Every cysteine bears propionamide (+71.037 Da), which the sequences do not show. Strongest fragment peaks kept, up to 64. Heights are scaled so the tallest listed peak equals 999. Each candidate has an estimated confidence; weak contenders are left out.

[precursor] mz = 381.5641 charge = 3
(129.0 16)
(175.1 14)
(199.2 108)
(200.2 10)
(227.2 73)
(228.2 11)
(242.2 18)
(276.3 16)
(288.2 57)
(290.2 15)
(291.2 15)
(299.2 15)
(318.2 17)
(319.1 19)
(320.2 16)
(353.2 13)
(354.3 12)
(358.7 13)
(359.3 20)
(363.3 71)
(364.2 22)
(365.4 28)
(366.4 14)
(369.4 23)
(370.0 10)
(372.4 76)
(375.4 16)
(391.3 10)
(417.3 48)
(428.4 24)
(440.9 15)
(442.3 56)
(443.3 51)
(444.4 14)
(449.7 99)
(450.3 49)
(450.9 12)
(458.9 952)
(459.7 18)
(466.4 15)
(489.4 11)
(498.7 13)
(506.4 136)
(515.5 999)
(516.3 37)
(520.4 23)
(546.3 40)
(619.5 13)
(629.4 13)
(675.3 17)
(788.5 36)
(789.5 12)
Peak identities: 199.2 is a2; 227.2 is b2; 288.2 is y2; 417.3 is y3; 428.4 is b7++; 449.7 is y7-H2O++; 458.9 is y7++; 506.4 is y8-H2O++; 515.5 is y8++; 546.3 is y4; 788.5 is y6; 789.5 is y6 isotope
Top candidate: LLKIEEELR, 99%
Elemental formula: C51H91N13O16; Theoretical neutral mass: 1141.6707 Da; Share of listed intensity explained: 75%; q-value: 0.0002; Precursor neutral mass: 1141.670 Da; Residues the ladder does not order: I4-E5, L8-R9

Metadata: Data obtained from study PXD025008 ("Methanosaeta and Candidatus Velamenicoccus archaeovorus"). Experimental condition: run type: fraction series; organism: Methanosaeta and Candidatus Velamenicoccus archaeovorus (enrichment culture); material: cells; medium: methanogenic medium with limonene as carbon source; extract: 10 000 S pellet (10kS cells); fraction: gel slice 04. Protease used: trypsin. Acquisition details: instrument LTQ Orbitrap Velos, fragmentation CID. MS2 resolution: low (0.5 m/z tolerance).